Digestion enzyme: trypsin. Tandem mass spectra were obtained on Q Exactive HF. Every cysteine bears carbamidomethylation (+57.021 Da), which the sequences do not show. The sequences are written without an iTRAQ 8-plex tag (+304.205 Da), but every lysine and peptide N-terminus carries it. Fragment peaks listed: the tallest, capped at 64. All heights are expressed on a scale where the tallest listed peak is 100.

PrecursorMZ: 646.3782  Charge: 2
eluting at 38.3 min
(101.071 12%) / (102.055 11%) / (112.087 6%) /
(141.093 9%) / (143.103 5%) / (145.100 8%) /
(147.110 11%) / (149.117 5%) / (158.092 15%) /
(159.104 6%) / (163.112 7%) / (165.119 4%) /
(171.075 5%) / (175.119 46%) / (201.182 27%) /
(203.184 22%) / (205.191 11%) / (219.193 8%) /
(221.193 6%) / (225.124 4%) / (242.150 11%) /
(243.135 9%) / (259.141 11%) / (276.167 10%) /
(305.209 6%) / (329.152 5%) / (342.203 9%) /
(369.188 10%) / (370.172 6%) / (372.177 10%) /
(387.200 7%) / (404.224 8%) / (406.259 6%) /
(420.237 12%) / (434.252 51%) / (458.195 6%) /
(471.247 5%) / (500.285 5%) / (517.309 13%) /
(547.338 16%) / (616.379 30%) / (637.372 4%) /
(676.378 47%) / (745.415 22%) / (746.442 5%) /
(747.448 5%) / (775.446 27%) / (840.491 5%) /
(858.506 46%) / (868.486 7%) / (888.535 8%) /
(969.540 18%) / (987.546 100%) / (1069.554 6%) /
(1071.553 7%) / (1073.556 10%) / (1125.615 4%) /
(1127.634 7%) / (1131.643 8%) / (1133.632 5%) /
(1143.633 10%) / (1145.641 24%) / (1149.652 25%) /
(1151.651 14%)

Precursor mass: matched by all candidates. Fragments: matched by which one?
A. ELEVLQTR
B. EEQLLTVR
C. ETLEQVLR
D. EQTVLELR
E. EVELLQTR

The answer is ELEVLQTR, option A. b and y ions matched in the spectrum: 12 for A, 3 for B, 3 for C, 3 for D and 8 for E.

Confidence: 0.99
Peak annotations: 175.12 y1, 276.17 y2, 404.22 y3, 517.31 y4, 616.38 y5, 745.42 y6, 858.51 y7, 434.25 b1, 547.34 b2, 676.38 b3, 775.45 b4, 888.54 b5, 158.09 y1-NH3, 259.14 y2-NH3, 387.20 y3-NH3, 500.29 y4-NH3, 840.49 y7-H2O, 406.26 a1, 637.37 prec-H2O(2+), 225.12 LE-H2O internal, 242.15 LQ internal, 243.14 LE internal, 342.20 LEV internal, 101.07 immonium Q, 102.06 immonium E, 112.09 immonium R-NH3, 305.21 tag ion